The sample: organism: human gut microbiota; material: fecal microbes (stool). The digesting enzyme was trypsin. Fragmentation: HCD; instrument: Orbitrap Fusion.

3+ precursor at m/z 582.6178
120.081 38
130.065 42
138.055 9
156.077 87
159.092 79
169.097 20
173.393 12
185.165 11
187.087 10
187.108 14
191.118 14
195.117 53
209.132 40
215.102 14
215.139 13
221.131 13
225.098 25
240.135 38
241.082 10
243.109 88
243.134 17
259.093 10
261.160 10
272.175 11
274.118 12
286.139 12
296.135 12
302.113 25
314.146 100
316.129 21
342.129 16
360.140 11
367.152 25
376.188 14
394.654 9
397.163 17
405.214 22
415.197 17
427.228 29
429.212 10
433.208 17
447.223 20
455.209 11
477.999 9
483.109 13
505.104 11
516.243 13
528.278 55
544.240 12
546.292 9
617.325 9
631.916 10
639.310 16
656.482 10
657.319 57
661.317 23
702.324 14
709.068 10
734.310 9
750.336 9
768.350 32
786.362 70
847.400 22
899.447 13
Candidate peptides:
1) VS[+27.9949]AFIDWIEETIASH, probability 70%
2) [+27.9949]-VSAFIDWIEETIASH, probability 10%
Measured neutral mass: 1744.832 Da
Matched peaks under the best match:
156.077 y1
243.109 y2
314.146 y3
427.228 y4
528.278 y5
657.319 y6
786.362 y7
899.447 y8
215.102 b2
286.139 b3
433.208 b4
546.292 b5
661.317 b6
847.400 b7
225.098 y2-H2O
296.135 y3-H2O
639.310 y6-H2O
768.350 y7-H2O
415.197 b4-H2O
187.108 a2
405.214 a4
215.139 int(TI)
241.082 int(EE-H2O)
243.134 int(IE)
259.093 int(EE)
261.160 int(FI)
274.118 int(DW-CO)
302.113 int(DW)
342.129 int(EET-H2O)
360.140 int(EET)
376.188 int(FID)
429.212 int(WIE)
447.223 int(S[+27.9949]AFI)
544.240 int(DWIE)
120.081 immonium F
159.092 immonium W